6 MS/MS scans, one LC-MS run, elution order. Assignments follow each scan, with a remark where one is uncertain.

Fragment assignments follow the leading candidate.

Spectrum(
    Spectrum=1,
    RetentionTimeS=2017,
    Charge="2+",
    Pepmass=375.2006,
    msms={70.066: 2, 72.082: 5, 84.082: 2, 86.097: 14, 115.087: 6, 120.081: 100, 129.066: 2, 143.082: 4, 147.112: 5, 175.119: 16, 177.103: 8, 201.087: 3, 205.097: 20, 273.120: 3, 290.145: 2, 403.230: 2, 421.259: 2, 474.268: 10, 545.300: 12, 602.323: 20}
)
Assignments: y2 = 290.145, y3 = 403.230, y4 = 474.268, y5 = 545.300, y6 = 602.323, b2 = 205.097, y2-NH3 = 273.120, a2 = 177.103, internal AA-CO = 115.087, internal GA = 129.066, internal AA = 143.082, Imm-L/I = 86.097, Imm-F = 120.081
Candidate: FGAALRD 0.75 or FGAAIRD 0.25
Measured neutral mass: 748.387 Da

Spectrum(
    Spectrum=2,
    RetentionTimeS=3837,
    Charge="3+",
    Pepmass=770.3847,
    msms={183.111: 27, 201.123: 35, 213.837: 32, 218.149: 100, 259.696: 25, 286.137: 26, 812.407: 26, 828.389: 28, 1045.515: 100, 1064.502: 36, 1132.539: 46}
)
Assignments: y2 = 218.149, y9 = 1045.515, y10 = 1132.539, b3 = 286.137, b11 = 1064.502, a2 = 201.123
Candidate: LDGGTVHQGAQISPHFDSMLAK 0.60
Measured neutral mass: 2308.132 Da

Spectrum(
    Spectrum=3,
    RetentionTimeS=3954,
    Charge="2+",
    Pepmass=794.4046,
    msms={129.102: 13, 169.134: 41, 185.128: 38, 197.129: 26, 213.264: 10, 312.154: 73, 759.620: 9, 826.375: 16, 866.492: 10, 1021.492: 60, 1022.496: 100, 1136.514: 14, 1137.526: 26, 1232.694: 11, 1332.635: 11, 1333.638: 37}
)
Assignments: y9 = 1021.492, y10 = 1136.514, y12 = 1332.635, b2 = 185.128, internal PVD = 312.154
Candidate: IAAPVDPVYETAEGR 0.90
Intensity explained: 40%
Measured neutral mass: 1586.795 Da

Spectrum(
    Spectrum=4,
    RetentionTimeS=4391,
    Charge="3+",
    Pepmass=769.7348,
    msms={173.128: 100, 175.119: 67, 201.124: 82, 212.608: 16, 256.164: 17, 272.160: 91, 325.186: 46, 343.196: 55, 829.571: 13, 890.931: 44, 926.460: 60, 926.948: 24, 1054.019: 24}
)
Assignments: y1 = 175.119, y16(2+) = 890.931, y17(2+) = 926.460, y20(2+) = 1054.019, b2 = 201.124, b3 = 272.160, b4 = 343.196, b4-H2O = 325.186, a2 = 173.128, internal LAA = 256.164
Candidate: SLAALATDEAGFVPGPHRVQDR 0.90
Intensity explained: 92%
Measured neutral mass: 2306.183 Da

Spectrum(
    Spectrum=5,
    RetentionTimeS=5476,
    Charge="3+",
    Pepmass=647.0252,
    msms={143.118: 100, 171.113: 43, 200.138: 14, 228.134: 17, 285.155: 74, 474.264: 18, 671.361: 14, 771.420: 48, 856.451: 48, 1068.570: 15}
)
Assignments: y4 = 474.264, y8 = 856.451, y12(2+) = 671.361, y14(2+) = 771.420, b2 = 171.113, b3 = 285.155, a2 = 143.118, internal IN-CO = 200.138, internal IN = 228.134
Candidate: GINLSLIESRPIGDELGR 0.90
Intensity explained: 96%
From protein: Prephenate dehydratase (pheA, A0ACD4B4W1)
Measured neutral mass: 1938.054 Da

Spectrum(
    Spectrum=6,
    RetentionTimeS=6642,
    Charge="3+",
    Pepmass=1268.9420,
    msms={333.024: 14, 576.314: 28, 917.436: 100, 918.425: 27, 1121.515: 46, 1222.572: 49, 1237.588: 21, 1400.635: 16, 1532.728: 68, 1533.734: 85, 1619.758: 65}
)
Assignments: y5 = 576.314, y8 = 917.436, y10 = 1121.515, y11 = 1222.572, y14 = 1532.728, y15 = 1619.758, b11 = 1237.588, b12 = 1400.635, y14+i = 1533.734
Candidate: LVSEDHAADWLYNGETITAVSPNVTGFPEDSINSR 0.60
Measured neutral mass: 3803.804 Da

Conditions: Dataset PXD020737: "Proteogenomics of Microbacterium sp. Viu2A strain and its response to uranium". Biological source: Microbacterium sp. Shotgun proteomics of the bacterium Microbacterium sp. Viu2A exposed to 10 µM uranyl nitrate versus an unexposed control. Cells were sampled 30 min, 4 h and 24 h after exposure, and proteins were identified against a database derived from the strain's complete genome. Proteins separated briefly by SDS-PAGE, excised as polyacrylamide bands, trypsin-digested; peptides analysed by nanoLC-MS/MS on a Q Exactive HF with a 180-min gradient. Sample conditions: strain: Viu2A. Proteolysis was carried out with trypsin. Data were collected on Q Exactive HF.